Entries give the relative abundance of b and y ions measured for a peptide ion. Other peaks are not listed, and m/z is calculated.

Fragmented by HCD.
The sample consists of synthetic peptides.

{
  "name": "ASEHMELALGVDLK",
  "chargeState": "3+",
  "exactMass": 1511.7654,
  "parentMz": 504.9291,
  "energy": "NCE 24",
  "MZ": [147.113,159.076,260.197,266.160,322.703,343.134,358.221,375.224,399.676,425.178,435.195,474.292,491.737,531.314,556.218,613.334,644.398,677.855,685.261,715.435,721.371,798.345,828.519,869.382,982.466,1039.488],
  "relInt": [300,100,1500,100,2000,300,300,500,1100,100,1400,800,300,10000,300,300,5400,400,2300,1801,600,3899,200,6201,200,200],
  "label": ["y1","b2","y2","y5++","y6++","b6++","y7++","y3","b7++","b4","b8++","y4","b9++","y5","b5","y11++","y6","y12++","b6","y7","y13++","b7","y8","b8","b9","b10"]
}

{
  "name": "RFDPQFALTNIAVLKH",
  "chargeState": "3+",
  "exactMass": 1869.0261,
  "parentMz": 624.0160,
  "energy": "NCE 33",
  "MZ": [156.077,284.172,304.177,322.661,340.726,396.195,397.256,397.748,419.204,431.714,448.272,488.256,496.324,504.814,516.257,538.780,540.332,567.361,595.801,644.315,652.343,680.445,687.862,791.383,794.488,862.421,895.536,975.505,1008.620,1076.552,1079.657,1190.595,1226.726],
  "relInt": [6699,1801,200,2200,300,3899,1899,300,6201,2700,700,600,1500,200,500,1300,200,3999,200,10000,700,1200,100,3601,1500,5601,1801,1700,900,400,400,1200,200],
  "label": ["y1","y2","b2","b5++","y6++","b6++","y3","y7++","b3","b7++","y8++","b8++","y4","y9++","b4","b9++","y10++","y5","b10++","b5","b11++","y6","b12++","b6","y7","b7","y8","b8","y9","b9","y10","b10","y11"]
}

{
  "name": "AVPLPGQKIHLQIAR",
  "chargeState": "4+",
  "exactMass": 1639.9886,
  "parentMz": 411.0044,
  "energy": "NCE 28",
  "MZ": [171.113,175.119,246.156,300.695,359.240,369.224,420.923,425.767,458.617,487.299,489.814,490.968,553.843,582.354,600.383,630.880,687.422,737.442,850.526,978.621],
  "relInt": [1300,300,200,100,500,400,5898,200,500,800,400,200,200,1400,800,10000,300,1600,900,300],
  "label": ["b2","y1","y2","y5++","y3","y6++","y11+++","y7++","y12+++","y4","y8++","y13+++","y9++","y10++","y5","y11++","y12++","y6","y7","y8"]
}

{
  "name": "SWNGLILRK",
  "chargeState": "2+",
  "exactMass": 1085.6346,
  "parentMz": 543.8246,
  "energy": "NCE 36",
  "MZ": [147.113,274.119,303.214,350.247,388.162,407.269,416.298,445.183,500.309,529.382,642.466,699.488,813.531],
  "relInt": [300,3999,600,100,200,400,1200,500,200,2400,1000,4700,10000],
  "label": ["y1","b2","y2","y6++","b3","y7++","y3","b4","y8++","y4","y5","y6","y7"]
}

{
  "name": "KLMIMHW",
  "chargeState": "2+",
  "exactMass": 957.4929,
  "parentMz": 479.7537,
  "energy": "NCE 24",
  "MZ": [205.097,242.186,342.156,373.227,377.709,473.197,486.311,586.281,617.351,717.321,754.410,830.405],
  "relInt": [3737,1648,3627,879,4284,2197,879,2197,2087,10000,5494,8568],
  "label": ["y1","b2","y2","b3","b6++","y3","b4","y4","b5","y5","b6","y6"]
}

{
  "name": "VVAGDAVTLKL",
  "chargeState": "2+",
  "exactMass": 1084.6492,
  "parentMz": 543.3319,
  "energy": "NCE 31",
  "MZ": [199.144,270.181,327.203,442.230,474.329,513.267,573.397,612.335,644.434,759.461,816.483,887.520,986.588],
  "relInt": [10000,1300,200,400,2600,1600,900,800,1300,700,2400,8501,800],
  "label": ["b2","b3","b4","b5","y4","b6","y5","b7","y6","y7","y8","y9","y10"]
}

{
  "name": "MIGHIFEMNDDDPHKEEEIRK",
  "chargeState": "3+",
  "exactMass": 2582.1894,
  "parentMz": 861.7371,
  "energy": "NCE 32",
  "MZ": [147.113,245.132,303.214,416.298,439.212,466.264,534.793,545.341,552.296,583.320,640.833,674.383,698.347,699.365,755.860,803.426,812.882,828.407,878.402,931.521,942.923,959.448,1016.457,1068.580,1073.000,1073.491,1165.632,1170.040,1418.572,1510.713],
  "relInt": [700,300,500,1700,3999,600,3101,600,2800,10000,300,1300,700,1200,600,3701,600,900,1500,3101,800,500,4399,600,2000,2600,3799,800,1899,300],
  "label": ["y1","b2","y2","y3","b4","y7++","y8++","y4","b5","y9++","y10++","y5","y11++","b6","y12++","y6","y13++","b7","y14++","y7","y15++","b8","y16++","y8","y17++","b9","y9","y19++","b12","y12"]
}

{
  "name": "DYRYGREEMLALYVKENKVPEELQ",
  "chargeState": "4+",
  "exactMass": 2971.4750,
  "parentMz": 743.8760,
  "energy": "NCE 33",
  "MZ": [147.076,260.160,328.145,389.203,406.196,435.199,470.717,535.239,600.759,607.325,615.298,657.301,673.000,678.359,692.819,711.014,714.367,738.391,749.361,753.712,786.735,819.086,830.893,862.100,880.427,898.802,905.115,942.809,944.475,956.505,1008.996,1066.017,1085.547,1130.065,1179.599,1213.642],
  "relInt": [10000,2500,200,100,200,200,200,500,200,200,2200,600,600,300,2400,300,200,300,4199,900,2400,300,4500,300,2200,100,1300,700,700,200,400,300,200,300,500,200],
  "label": ["y1","y2","b5++","y3","b6++","b3","b7++","b8++","b9++","y10++","y5","b10++","b16+++","y17+++","b11++","b17+++","y6","y12++","b12++","b18+++","b19+++","b20+++","b13++","b21+++","b14++","y22+++","b22+++","b23+++","b15++","y8","b16++","b17++","y9","b18++","b19++","y10"]
}